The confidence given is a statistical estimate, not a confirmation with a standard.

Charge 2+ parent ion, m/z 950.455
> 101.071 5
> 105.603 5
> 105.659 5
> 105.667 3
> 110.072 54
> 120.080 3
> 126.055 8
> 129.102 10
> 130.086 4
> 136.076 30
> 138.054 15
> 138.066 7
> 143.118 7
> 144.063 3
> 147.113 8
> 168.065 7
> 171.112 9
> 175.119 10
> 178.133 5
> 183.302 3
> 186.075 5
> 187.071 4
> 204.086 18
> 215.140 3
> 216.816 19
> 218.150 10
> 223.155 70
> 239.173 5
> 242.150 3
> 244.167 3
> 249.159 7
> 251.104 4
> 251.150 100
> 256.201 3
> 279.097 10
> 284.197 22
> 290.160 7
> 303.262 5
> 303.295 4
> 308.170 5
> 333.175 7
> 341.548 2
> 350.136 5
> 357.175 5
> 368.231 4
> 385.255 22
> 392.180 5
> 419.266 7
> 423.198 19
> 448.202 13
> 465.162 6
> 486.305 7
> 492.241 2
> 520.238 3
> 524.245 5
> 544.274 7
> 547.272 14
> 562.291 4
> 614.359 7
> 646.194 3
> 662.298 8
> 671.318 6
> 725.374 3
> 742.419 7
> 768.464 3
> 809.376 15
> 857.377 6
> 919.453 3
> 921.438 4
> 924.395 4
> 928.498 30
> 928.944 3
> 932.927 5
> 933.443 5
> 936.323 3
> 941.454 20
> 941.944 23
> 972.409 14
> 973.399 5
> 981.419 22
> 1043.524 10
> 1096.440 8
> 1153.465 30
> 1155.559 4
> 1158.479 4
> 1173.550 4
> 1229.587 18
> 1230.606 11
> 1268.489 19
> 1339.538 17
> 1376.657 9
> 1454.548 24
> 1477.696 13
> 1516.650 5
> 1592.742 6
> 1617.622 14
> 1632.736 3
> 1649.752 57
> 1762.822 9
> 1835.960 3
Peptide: HLGDTFGEDWQQTPLR (confidence 0.99)
Modifications: none | Theoretical neutral mass: 1898.8911 Da | Matched intensity: 50% | Taxon: Homo sapiens | Order not fixed by the main ion series: G7-E8, P14-L15
Fragment assignments: {"101.071": "imm(Q)", "110.072": "imm(H)", "120.080": "imm(F)", "175.119": "y1", "187.071": "int GE", "223.155": "a2", "251.150": "b2", "290.160": "b3-H2O", "308.170": "b3", "368.231": "y3-NH3", "385.255": "y3", "423.198": "b4", "486.305": "y4", "524.245": "b5", "614.359": "y5", "671.318": "b6", "742.419": "y6", "857.377": "b8", "928.498": "y7", "941.454": "parent-H2O²⁺", "941.944": "parent-NH3²⁺", "972.409": "b9", "1043.524": "y8", "1158.479": "b10", "1229.587": "y10", "1376.657": "y11", "1477.696": "y12", "1592.742": "y13", "1632.736": "y14-NH3", "1649.752": "y14", "1762.822": "y15"}
Probably co-isolated: LGIYDADGDGDFDVDDAK, charge 2, m/z 950.91; its peaks: y1 147.113, b2 171.112, y2 218.150, b3 284.197, y3 333.175, y4 448.202, y5 547.272, y6 662.298, y8 924.395, y9 981.419, y10 1096.440, y11 1153.465, y12 1268.489, y14 1454.548, y15 1617.622

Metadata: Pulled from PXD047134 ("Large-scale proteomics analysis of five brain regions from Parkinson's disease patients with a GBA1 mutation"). organism=Homo sapiens. Non-targeted proteomics of post-mortem brain tissue from Parkinson's disease patients with a GBA1 mutation, idiopathic Parkinson's disease patients and matched controls. The study asks how protein levels and pathways differ between these groups across five brain regions. Conditions of this sample: material: brain tissue; clinical group: idiopathic Parkinson's disease. The peptides come from proteins digested with trypsin. The mass spectrometer used was Q Exactive HF, with HCD as the fragmentation method.